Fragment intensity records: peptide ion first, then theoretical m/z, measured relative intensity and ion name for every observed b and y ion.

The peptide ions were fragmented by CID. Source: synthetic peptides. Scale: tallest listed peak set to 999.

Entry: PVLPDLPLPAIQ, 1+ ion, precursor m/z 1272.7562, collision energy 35
1) 407.265|34 b4
2) 428.250|270 y4
3) 522.292|77 b5
4) 541.334|13 y5
5) 635.376|249 b6
6) 638.387|519 y6
7) 732.429|107 b7
8) 751.471|234 y7
9) 845.513|835 b8
10) 866.498|5 y8
11) 942.566|28 b9
12) 963.551|787 y9
13) 1013.603|307 b10
14) 1076.635|374 y10
15) 1126.687|999 b11
16) 1175.703|4 y11

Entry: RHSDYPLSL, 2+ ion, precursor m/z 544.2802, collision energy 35
1) 219.134|239 y2
2) 294.167|49 b2
3) 330.148|18 b5 2+
4) 332.218|10 y3
5) 378.675|335 b6 2+
6) 381.199|13 b3
7) 429.271|406 y4
8) 435.217|459 b7 2+
9) 466.230|1 y8 2+
10) 478.733|999 b8 2+
11) 496.226|125 b4
12) 592.334|82 y5
13) 659.290|662 b5
14) 707.361|7 y6
15) 756.342|20 b6
16) 794.393|28 y7
17) 869.426|568 b7
18) 931.452|1 y8
19) 956.458|30 b8

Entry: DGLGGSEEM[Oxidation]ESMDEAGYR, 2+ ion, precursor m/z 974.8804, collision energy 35
1) 286.140|2 b3
2) 338.182|65 y2
3) 343.161|20 b4
4) 395.204|406 y3
5) 400.183|41 b5
6) 466.241|454 y4
7) 487.215|34 b6
8) 529.216|8 y9 2+
9) 595.283|441 y5
10) 616.257|84 b7
11) 667.255|10 y11 2+
12) 710.310|725 y6
13) 731.777|13 y12 2+
14) 745.300|156 b8
15) 775.293|61 y13 2+
16) 803.803|185 y14 2+
17) 832.314|999 y15 2+
18) 841.351|374 y7
19) 888.856|368 y16 2+
20) 892.335|144 b9
21) 917.367|286 y17 2+
22) 928.383|824 y8
23) 1021.378|257 b10
24) 1057.426|472 y9
25) 1108.410|109 b11
26) 1204.461|599 y10
27) 1239.450|176 b12
28) 1333.504|513 y11
29) 1354.477|244 b13
30) 1462.546|310 y12
31) 1483.520|221 b14
32) 1549.578|140 y13
33) 1554.557|243 b15
34) 1606.600|112 y14
35) 1611.578|44 b16
36) 1663.621|103 y15
37) 1774.642|123 b17
38) 1776.705|11 y16

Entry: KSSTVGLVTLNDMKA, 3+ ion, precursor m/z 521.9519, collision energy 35
1) 175.099|5 y3 2+
2) 216.134|24 b2
3) 218.150|108 y2
4) 252.145|8 b5 2+
5) 280.656|3 b6 2+
6) 289.634|18 y5 2+
7) 303.166|5 b3
8) 337.198|101 b7 2+
9) 346.176|54 y6 2+
10) 349.190|83 y3
11) 386.732|280 b8 2+
12) 396.700|373 y7 2+
13) 404.214|50 b4
14) 437.256|285 b9 2+
15) 446.234|184 y8 2+
16) 464.217|124 y4
17) 493.798|491 b10 2+
18) 502.776|290 y9 2+
19) 503.282|290 b5
20) 531.287|15 y10 2+
21) 550.819|75 b11 2+
22) 560.304|75 b6
23) 578.260|419 y5
24) 608.333|133 b12 2+
25) 631.345|18 y12 2+
26) 673.388|600 b7
27) 673.853|600 b13 2+
28) 691.344|216 y6
29) 718.377|37 y14 2+
30) 737.900|999 b14 2+
31) 772.456|241 b8
32) 792.392|342 y7
33) 873.504|143 b9
34) 891.460|54 y8
35) 986.588|12 b10
36) 1061.566|1 y10
37) 1100.631|2 b11
38) 1346.698|6 b13
39) 1348.714|3 y13

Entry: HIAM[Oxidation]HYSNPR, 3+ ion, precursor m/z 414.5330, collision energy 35
1) 126.079|2 b2 2+
2) 175.119|105 y1
3) 193.611|5 y3 2+
4) 235.115|18 b4 2+
5) 237.127|10 y4 2+
6) 251.150|247 b2
7) 272.172|238 y2
8) 303.644|566 b5 2+
9) 318.659|182 y5 2+
10) 322.187|70 b3
11) 385.176|616 b6 2+
12) 386.215|180 y3
13) 387.188|753 y6 2+
14) 428.692|103 b7 2+
15) 460.706|60 y7 2+
16) 469.223|108 b4
17) 473.247|999 y4
18) 496.224|726 y8 2+
19) 534.240|103 b9 2+
20) 552.766|508 y9 2+
21) 606.282|335 b5
22) 636.310|509 y5
23) 769.345|3 b6
24) 773.369|42 y6
25) 920.404|1 y7

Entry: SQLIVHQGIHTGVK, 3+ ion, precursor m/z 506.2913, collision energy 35
1) 147.113|4 y1
2) 216.098|171 b2
3) 246.181|2 y2
4) 271.158|7 y5 2+
5) 303.203|10 y3
6) 329.182|68 b3
7) 339.700|1 b6 2+
8) 356.211|6 y7 2+
9) 403.730|9 b7 2+
10) 404.250|9 y4
11) 420.240|57 y8 2+
12) 432.240|8 b8 2+
13) 442.266|50 b4
14) 488.770|381 y9 2+
15) 488.782|381 b9 2+
16) 538.304|158 y10 2+
17) 541.309|45 y5
18) 541.334|45 b5
19) 557.312|11 b10 2+
20) 594.846|359 y11 2+
21) 607.836|8 b11 2+
22) 636.346|14 b12 2+
23) 651.388|999 y12 2+
24) 654.393|16 y6
25) 678.393|10 b6
26) 685.881|37 b13 2+
27) 711.415|13 y7
28) 715.417|13 y13 2+
29) 806.452|2 b7
30) 839.473|183 y8
31) 863.473|7 b8
32) 976.532|5 y9
33) 976.557|5 b9
34) 1075.601|2 y10

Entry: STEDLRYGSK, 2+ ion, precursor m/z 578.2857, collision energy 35
1) 189.087|42 b2
2) 234.145|25 y2
3) 291.166|50 y3
4) 318.130|12 b3
5) 362.211|84 y6 2+
6) 419.725|58 y7 2+
7) 433.157|127 b4
8) 433.206|127 b7 2+
9) 454.230|148 y4
10) 484.246|155 y8 2+
11) 534.770|112 y9 2+
12) 546.241|999 b5
13) 610.331|123 y5
14) 702.342|163 b6
15) 723.415|400 y6
16) 838.442|225 y7
17) 865.405|46 b7
18) 922.427|102 b8
19) 967.484|245 y8
20) 1009.458|192 b9
21) 1068.532|11 y9

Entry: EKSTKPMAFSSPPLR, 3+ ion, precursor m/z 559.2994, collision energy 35
1) 173.092|7 b3 2+
2) 175.119|31 y1
3) 193.132|5 y3 2+
4) 241.658|188 y4 2+
5) 258.145|28 b2
6) 285.174|85 y5 2+
7) 288.203|26 y2
8) 328.690|56 y6 2+
9) 336.190|2 b6 2+
10) 345.177|23 b3
11) 385.256|156 y3
12) 402.224|122 y7 2+
13) 437.229|28 b8 2+
14) 446.225|55 b4
15) 482.309|844 y4
16) 503.263|92 y9 2+
17) 510.763|76 b9 2+
18) 551.789|250 y10 2+
19) 554.279|52 b10 2+
20) 569.341|427 y5
21) 574.320|43 b5
22) 597.795|78 b11 2+
23) 615.837|42 y11 2+
24) 646.321|15 b12 2+
25) 656.373|507 y6
26) 671.372|22 b6
27) 709.877|999 y13 2+
28) 751.390|39 b14 2+
29) 802.413|39 b7
30) 803.441|130 y7
31) 873.450|46 b8
32) 874.478|82 y8
33) 1005.519|18 y9
34) 1020.518|25 b9
35) 1102.571|15 y10
36) 1107.550|2 b10
37) 1194.582|7 b11

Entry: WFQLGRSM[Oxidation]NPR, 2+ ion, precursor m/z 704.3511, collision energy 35
1) 272.172|534 y2
2) 334.155|181 b2
3) 386.215|183 y3
4) 388.695|68 y6 2+
5) 417.206|73 y7 2+
6) 438.230|22 b7 2+
7) 462.214|335 b3
8) 473.748|79 y8 2+
9) 533.250|175 y4
10) 537.777|105 y9 2+
11) 575.298|240 b4
12) 611.311|195 y10 2+
13) 617.295|112 b10 2+
14) 620.282|541 y5
15) 632.319|231 b5
16) 776.383|20 y6
17) 788.420|440 b6
18) 833.405|67 y7
19) 875.452|209 b7
20) 946.489|37 y8
21) 1022.488|209 b8
22) 1074.547|66 y9
23) 1136.531|999 b9
24) 1233.583|193 b10

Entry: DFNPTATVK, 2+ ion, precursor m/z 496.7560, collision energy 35
1) 147.113|13 y1
2) 246.181|14 y2
3) 260.160|10 y5 2+
4) 263.103|327 b2
5) 308.687|13 y6 2+
6) 347.229|26 y3
7) 365.708|158 y7 2+
8) 377.146|223 b3
9) 418.266|60 y4
10) 439.243|39 y8 2+
11) 474.198|14 b4
12) 519.314|37 y5
13) 575.246|9 b5
14) 616.366|999 y6
15) 646.283|14 b6
16) 730.409|897 y7
17) 747.331|20 b7
18) 846.399|26 b8

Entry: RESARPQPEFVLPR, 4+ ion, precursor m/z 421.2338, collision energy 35
1) 136.589|19 y2 2+
2) 175.119|54 y1
3) 187.095|22 b3 2+
4) 193.132|62 y3 2+
5) 233.130|21 b6 3+
6) 242.666|117 y4 2+
7) 272.172|561 y2
8) 286.151|6 b2
9) 300.664|31 b5 2+
10) 308.167|87 b8 3+
11) 316.200|372 y5 2+
12) 349.191|7 b6 2+
13) 351.181|896 b9 3+
14) 373.183|20 b3
15) 385.256|867 y3
16) 400.204|247 b10 3+
17) 413.220|773 b7 2+
18) 413.572|238 y10 3+
19) 429.248|39 y7 2+
20) 433.226|222 b11 3+
21) 444.220|11 b4
22) 461.746|23 b8 2+
23) 466.261|7 y12 3+
24) 470.921|315 b12 3+
25) 484.324|431 y4
26) 503.272|19 b13 3+
27) 509.276|22 y13 3+
28) 526.268|896 b9 2+
29) 599.802|999 b10 2+
30) 600.321|881 b5
31) 631.393|592 y5
32) 649.336|880 b11 2+
33) 655.372|12 y11 2+
34) 697.374|5 b6
35) 698.888|2 y12 2+
36) 754.404|1 b13 2+
37) 760.435|7 y6
38) 763.410|3 y13 2+
39) 922.485|1 b8

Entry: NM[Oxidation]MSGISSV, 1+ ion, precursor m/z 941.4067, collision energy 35
1) 262.086|4 b2
2) 292.150|7 y3
3) 393.126|89 b3
4) 405.234|9 y4
5) 462.256|61 y5
6) 480.158|167 b4
7) 537.180|105 b5
8) 549.288|191 y6
9) 650.264|999 b6
10) 680.328|285 y7
11) 737.296|430 b7
12) 824.328|408 b8
13) 827.364|55 y8

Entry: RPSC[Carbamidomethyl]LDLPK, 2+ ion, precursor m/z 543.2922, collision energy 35
1) 244.166|339 y2
2) 251.116|1 b4 2+
3) 254.161|58 b2
4) 341.193|3 b3
5) 357.250|432 y3
6) 365.171|13 b6 2+
7) 373.199|1 y6 2+
8) 421.713|33 b7 2+
9) 465.242|7 y8 2+
10) 470.239|30 b8 2+
11) 472.277|14 y4
12) 501.224|16 b4
13) 585.361|7 y5
14) 614.308|22 b5
15) 729.335|999 b6
16) 745.391|3 y6
17) 832.423|53 y7
18) 842.419|768 b7
19) 929.476|55 y8
20) 939.472|3 b8

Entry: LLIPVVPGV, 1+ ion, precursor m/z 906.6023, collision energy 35
1) 272.160|28 y3
2) 340.259|11 b3
3) 371.229|23 y4
4) 437.312|6 b4
5) 536.381|38 b5
6) 567.350|323 y6
7) 635.449|999 b6
8) 680.434|39 y7
9) 732.502|28 b7
10) 789.523|100 b8